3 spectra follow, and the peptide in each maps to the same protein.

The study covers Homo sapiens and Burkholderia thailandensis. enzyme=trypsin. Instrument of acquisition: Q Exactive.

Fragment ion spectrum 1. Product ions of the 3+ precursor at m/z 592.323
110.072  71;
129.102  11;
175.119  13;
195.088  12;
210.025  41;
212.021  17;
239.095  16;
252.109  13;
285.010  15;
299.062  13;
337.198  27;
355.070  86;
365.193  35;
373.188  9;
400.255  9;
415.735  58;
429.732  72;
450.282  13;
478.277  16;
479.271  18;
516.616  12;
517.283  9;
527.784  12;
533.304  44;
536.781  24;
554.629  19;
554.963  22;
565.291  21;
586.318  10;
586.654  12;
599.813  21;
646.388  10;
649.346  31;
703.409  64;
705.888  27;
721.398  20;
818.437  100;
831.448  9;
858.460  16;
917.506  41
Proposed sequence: LGGHIVSGHVDGLGTVTR (confidence 0.99)
Fragment ions: 818.44 (y8+), 429.73 (b9++), 110.07 (imm. H), 703.41 (y7+), 533.30 (y5+), 917.51 (y9+), 365.19 (b4+), 649.35 (y13++), 337.20 (a4+), 705.89 (y14++), 536.78 (b11++), 554.96 (y17+++ isotope), 599.81 (y12++), 565.29 (b12++), 721.40 (b8+), 554.63 (y17+++), 479.27 (b10++), 478.28 (b5+), 858.46 (b9+), 450.28 (a5+), 175.12 (y1+), 252.11 (internal-GGH), 195.09 (internal-GH), 586.65 (prec-H2O+++ isotope), 527.78 (y10++), 516.62 (y15+++), 586.32 (prec-H2O+++), 646.39 (y6+)

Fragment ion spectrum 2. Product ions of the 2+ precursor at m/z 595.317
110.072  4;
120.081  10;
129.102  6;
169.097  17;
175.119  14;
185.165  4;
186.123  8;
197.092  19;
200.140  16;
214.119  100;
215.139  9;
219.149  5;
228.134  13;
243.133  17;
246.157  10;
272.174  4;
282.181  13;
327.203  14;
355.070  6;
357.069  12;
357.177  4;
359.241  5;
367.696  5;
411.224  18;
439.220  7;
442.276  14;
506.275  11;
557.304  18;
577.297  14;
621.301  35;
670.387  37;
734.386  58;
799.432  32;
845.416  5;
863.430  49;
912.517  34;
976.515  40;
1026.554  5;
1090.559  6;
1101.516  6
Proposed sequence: VNLEIDM[Oxidation]IAR (confidence 0.99)
Fragment ions: 214.12 (b2+), 734.39 (y6+), 863.43 (y7+), 976.52 (y8+), 670.39 (y6-CH4SO+), 621.30 (y5+), 912.52 (y8-CH4SO+), 799.43 (y7-CH4SO+), 197.09 (b2-NH3+), 557.30 (y5-CH4SO+), 243.13 (internal-LE), 200.14 (internal-NL-CO), 327.20 (b3+), 442.28 (y4-CH4SO+), 175.12 (y1+), 228.13 (internal-NL), 506.28 (y4+), 246.16 (y2+), 215.14 (internal-LE-CO), 186.12 (a2+), 439.22 (b4-NH3+), 1090.56 (y9+), 845.42 (y7-H2O+), 1026.55 (y9-CH4SO+), 359.24 (y3+), 367.70 (y6++), 357.18 (internal-NLE)

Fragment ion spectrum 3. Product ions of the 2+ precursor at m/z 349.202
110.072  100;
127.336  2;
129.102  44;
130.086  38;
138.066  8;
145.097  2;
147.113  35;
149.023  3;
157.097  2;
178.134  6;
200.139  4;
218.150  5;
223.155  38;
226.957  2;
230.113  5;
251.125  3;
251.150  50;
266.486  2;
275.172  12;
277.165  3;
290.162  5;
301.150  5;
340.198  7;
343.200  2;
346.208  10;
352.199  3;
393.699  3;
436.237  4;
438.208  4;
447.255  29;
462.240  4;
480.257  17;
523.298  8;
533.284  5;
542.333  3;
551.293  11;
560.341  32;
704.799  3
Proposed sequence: HLTAGAK (confidence 0.99)
Fragment ions: 110.07 (imm. H), 251.15 (b2+), 129.10 (y1-H2O+), 130.09 (y1-NH3+), 223.16 (a2+), 147.11 (y1+), 560.34 (y6+), 447.26 (y5+), 480.26 (b5+), 275.17 (y3+), 551.29 (b6+), 346.21 (y4+), 523.30 (a6+), 340.20 (prec-H2O++), 533.28 (b6-H2O+), 230.11 (internal-TAG), 301.15 (internal-TAGA), 218.15 (y2+), 200.14 (y2-H2O+), 352.20 (b3+), 542.33 (y6-H2O+), 343.20 (internal-LTAG)

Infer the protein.
Riboflavin synthase (ribE, A0AAW9D351, Burkholderia thailandensis).

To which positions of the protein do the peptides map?
LGGHIVSGHVDGLGTVTR (96-113), HLTAGAK (178-184), VNLEIDMIAR (185-194).

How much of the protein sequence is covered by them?
17% (35 of 204 residues).